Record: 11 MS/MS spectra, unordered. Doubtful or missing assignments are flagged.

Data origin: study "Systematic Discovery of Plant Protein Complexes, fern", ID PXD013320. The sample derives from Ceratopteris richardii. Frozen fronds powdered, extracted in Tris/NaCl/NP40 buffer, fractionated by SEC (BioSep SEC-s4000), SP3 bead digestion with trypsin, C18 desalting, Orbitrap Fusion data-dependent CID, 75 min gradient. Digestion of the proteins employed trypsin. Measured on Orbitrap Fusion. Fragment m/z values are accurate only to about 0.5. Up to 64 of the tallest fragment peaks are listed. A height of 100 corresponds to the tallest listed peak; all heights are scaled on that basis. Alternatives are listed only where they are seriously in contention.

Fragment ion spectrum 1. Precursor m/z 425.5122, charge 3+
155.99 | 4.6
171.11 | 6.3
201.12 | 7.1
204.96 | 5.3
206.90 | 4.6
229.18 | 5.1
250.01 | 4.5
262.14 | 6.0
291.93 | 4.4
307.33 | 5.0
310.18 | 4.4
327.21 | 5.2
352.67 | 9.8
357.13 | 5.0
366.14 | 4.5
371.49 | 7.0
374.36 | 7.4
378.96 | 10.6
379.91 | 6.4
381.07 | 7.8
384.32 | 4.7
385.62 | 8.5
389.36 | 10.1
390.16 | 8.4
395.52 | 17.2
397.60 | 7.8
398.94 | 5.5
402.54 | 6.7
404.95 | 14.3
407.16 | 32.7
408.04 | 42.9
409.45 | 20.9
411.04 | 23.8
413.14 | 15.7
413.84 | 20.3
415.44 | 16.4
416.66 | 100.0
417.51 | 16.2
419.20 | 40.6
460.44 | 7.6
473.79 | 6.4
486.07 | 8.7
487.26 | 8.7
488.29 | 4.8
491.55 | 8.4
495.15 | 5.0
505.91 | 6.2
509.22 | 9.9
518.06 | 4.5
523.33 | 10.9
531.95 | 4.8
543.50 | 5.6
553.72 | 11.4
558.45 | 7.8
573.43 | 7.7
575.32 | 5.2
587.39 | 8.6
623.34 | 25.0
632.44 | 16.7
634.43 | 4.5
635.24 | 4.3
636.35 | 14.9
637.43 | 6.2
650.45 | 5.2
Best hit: unassigned

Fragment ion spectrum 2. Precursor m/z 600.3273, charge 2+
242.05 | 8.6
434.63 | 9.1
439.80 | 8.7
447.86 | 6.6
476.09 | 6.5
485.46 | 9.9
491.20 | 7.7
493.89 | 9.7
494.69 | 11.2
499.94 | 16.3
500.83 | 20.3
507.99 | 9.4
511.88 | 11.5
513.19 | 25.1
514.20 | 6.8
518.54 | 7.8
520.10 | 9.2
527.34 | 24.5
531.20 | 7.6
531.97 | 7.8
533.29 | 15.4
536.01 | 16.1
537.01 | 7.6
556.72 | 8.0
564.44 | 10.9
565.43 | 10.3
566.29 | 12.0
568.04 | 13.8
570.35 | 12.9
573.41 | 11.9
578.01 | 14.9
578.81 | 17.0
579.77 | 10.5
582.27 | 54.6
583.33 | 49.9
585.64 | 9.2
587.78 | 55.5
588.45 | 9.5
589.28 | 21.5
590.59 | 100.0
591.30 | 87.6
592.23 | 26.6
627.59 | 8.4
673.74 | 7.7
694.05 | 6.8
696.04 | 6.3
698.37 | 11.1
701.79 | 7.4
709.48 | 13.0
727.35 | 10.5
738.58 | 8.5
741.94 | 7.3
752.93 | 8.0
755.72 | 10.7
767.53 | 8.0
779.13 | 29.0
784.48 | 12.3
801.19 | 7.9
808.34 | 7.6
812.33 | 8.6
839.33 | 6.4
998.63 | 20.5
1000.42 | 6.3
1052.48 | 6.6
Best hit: no reliable match

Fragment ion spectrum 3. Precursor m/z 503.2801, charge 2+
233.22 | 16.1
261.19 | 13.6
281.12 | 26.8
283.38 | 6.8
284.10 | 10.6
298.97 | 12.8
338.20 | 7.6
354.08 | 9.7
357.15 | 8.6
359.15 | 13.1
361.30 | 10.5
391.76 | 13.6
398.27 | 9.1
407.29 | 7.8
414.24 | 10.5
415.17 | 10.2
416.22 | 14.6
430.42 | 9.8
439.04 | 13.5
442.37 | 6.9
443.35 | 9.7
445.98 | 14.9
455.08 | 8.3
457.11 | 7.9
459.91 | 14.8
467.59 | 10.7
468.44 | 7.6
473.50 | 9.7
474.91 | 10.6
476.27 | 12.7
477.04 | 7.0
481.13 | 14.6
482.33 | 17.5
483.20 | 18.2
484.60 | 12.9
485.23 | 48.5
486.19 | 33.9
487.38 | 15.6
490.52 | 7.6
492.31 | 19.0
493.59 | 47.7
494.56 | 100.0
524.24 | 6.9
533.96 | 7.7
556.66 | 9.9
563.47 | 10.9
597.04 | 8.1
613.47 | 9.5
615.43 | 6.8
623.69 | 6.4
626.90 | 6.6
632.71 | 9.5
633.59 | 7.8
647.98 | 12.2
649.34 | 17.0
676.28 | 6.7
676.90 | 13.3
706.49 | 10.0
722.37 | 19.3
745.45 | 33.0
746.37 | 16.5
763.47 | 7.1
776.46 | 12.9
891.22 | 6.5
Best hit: unidentified

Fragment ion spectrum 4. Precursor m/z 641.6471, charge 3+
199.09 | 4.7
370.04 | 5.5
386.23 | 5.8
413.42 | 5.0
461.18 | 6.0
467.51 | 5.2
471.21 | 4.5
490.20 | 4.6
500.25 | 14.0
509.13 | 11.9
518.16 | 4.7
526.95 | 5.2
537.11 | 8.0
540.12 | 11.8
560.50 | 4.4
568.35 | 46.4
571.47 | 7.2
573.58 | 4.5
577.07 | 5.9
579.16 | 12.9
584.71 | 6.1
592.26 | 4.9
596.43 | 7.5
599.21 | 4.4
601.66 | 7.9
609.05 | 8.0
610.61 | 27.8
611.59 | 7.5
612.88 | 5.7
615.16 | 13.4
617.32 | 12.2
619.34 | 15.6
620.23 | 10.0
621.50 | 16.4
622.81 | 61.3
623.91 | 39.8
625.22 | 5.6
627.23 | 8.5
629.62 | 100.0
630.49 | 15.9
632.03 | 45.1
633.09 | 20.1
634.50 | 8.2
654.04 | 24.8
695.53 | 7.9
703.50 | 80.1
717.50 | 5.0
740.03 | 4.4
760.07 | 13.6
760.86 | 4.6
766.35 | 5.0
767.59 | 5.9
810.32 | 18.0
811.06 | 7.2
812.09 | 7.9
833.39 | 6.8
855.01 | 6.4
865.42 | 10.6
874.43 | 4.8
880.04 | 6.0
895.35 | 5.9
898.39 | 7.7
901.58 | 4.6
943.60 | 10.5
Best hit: not identified

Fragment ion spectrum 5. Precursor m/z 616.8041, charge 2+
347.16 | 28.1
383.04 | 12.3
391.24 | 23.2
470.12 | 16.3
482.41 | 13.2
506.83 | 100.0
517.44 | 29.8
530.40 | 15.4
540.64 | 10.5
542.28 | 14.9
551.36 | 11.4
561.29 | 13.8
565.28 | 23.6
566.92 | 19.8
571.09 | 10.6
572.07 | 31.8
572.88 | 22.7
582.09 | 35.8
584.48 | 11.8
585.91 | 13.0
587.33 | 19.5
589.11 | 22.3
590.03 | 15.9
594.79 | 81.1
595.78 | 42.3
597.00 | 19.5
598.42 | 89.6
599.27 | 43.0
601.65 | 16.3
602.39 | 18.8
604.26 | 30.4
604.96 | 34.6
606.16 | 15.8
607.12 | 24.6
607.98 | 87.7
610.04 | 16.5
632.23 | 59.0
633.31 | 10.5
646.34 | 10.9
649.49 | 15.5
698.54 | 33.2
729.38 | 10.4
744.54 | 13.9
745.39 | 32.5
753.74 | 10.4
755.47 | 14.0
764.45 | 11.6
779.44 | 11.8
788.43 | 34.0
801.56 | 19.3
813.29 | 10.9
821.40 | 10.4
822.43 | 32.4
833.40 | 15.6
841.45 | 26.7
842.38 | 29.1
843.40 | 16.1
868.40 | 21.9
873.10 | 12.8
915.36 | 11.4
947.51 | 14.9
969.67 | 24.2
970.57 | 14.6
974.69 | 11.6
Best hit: EGVDSIDGIEAK (80%); else another sequence or form (20%)
Annotation:
prec-H2O++ 607.98
y6 632.23
y7 745.39
y5 517.44
y3 347.16
b9-H2O 868.40
b5-H2O 470.12
y9 947.51
b4-H2O 383.04
y6 M+1 633.31

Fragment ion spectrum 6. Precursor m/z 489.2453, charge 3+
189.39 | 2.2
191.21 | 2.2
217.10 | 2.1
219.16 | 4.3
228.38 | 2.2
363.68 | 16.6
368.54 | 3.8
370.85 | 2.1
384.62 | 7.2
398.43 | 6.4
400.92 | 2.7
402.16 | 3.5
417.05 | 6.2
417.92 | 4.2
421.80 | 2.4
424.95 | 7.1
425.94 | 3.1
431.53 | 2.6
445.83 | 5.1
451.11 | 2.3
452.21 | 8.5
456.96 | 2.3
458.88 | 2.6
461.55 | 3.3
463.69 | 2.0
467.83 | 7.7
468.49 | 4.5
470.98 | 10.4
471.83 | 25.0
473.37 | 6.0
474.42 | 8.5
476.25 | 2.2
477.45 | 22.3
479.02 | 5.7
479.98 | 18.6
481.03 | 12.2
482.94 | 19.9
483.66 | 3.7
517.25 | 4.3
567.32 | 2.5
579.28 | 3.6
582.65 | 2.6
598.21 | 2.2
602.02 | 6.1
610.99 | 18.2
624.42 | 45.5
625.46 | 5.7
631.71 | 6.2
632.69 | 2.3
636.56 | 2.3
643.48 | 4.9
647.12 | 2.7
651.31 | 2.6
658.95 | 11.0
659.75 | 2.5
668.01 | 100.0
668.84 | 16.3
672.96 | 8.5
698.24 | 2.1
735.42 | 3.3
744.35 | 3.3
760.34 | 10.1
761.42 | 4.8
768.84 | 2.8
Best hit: MSGGDHIHAGTVVGK (30%); else MLTQANAQQSAFR (10%); else another sequence or form (60%)
Annotation under the best match:
y14++ 668.01
y13++ 624.42
y14-H2O++ 658.95
b2 219.16
b7 698.24

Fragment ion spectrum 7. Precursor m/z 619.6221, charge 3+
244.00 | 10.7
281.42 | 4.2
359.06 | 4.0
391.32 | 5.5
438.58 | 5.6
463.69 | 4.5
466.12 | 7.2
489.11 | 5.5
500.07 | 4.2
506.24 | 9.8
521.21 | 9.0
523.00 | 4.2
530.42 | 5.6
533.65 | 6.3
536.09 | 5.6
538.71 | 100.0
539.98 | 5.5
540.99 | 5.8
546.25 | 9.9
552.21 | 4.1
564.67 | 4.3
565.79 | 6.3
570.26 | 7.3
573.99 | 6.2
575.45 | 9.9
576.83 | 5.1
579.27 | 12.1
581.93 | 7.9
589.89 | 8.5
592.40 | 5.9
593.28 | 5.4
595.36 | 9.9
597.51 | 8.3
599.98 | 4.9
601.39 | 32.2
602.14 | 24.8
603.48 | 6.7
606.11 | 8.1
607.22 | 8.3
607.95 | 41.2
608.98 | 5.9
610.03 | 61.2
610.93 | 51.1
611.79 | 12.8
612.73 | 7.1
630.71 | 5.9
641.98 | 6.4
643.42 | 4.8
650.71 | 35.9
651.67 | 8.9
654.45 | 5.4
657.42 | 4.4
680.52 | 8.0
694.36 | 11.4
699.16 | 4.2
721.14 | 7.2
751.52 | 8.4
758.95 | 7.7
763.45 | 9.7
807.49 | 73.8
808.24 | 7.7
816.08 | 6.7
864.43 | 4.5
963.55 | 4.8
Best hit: ENPESGSHQQLAQEFR (70%); else another sequence or form (30%)
Annotation:
y14+++ or b10-H2O++ 538.71
y14++ 807.49
y11++ 650.71
y4 579.27
y12++ 694.36
b2 244.00
b11-H2O++ 595.36
y6 763.45
y13++ 758.95
y15++ 864.43

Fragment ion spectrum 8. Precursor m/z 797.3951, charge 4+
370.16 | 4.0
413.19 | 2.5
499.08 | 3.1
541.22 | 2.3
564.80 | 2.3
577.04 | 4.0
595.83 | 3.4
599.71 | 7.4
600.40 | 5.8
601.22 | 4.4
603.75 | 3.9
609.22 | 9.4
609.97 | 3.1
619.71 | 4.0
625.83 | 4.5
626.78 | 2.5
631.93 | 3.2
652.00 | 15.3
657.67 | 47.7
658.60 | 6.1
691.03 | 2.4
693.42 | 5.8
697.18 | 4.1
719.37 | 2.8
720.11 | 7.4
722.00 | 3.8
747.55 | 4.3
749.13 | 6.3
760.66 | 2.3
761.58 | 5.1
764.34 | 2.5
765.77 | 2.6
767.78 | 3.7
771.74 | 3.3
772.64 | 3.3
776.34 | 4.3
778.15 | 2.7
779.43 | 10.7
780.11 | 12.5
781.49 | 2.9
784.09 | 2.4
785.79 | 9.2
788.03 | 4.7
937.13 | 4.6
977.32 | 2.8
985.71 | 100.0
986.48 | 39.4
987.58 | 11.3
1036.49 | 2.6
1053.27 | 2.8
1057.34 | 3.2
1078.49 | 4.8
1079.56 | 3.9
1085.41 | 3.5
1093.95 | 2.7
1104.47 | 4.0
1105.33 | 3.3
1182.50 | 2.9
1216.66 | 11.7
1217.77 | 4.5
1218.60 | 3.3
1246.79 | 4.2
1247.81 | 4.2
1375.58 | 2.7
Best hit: no confident match

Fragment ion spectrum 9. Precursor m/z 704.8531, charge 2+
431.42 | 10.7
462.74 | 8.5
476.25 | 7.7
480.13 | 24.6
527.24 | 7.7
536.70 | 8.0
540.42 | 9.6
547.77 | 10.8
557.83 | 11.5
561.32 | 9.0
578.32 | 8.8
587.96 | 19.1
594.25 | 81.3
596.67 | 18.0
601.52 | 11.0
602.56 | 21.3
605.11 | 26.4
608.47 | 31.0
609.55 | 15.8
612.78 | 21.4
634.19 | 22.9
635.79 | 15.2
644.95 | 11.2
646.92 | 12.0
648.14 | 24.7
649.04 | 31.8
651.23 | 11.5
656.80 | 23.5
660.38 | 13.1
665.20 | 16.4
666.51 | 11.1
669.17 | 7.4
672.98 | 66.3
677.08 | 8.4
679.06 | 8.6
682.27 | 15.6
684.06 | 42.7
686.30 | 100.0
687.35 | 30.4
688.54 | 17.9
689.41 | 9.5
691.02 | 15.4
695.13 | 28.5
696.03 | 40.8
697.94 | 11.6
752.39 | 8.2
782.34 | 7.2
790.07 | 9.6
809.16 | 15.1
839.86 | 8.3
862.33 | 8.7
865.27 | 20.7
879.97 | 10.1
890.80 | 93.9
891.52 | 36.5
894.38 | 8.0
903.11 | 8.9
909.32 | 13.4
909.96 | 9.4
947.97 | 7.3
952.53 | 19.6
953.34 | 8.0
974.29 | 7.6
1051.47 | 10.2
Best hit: none found

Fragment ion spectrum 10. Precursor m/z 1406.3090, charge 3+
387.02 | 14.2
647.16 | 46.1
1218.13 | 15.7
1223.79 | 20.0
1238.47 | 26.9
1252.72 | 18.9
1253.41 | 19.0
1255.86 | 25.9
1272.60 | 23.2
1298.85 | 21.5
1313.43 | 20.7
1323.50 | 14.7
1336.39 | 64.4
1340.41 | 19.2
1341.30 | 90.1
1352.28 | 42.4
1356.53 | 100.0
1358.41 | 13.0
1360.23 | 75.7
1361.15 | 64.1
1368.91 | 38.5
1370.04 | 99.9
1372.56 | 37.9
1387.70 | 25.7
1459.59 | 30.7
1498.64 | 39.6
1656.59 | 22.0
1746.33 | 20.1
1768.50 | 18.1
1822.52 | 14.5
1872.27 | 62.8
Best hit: unidentified

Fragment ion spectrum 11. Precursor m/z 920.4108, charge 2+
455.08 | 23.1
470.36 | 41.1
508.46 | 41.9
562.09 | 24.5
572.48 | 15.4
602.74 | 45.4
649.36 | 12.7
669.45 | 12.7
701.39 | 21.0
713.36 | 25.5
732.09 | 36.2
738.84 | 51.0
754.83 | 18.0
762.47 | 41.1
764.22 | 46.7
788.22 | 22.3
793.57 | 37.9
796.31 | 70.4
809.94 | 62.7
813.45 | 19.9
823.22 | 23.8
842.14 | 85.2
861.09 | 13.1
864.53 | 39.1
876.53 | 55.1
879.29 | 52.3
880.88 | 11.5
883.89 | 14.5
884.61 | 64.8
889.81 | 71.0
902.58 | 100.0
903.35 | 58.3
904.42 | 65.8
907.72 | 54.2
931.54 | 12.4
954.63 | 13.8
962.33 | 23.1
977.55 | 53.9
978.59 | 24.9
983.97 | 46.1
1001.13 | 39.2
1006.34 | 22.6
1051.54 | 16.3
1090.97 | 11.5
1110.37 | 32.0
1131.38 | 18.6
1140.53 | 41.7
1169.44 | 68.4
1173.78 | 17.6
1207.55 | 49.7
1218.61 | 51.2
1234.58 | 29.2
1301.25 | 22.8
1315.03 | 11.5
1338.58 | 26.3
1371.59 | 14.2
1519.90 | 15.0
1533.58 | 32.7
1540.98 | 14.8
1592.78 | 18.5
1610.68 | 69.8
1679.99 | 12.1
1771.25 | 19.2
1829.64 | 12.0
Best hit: unknown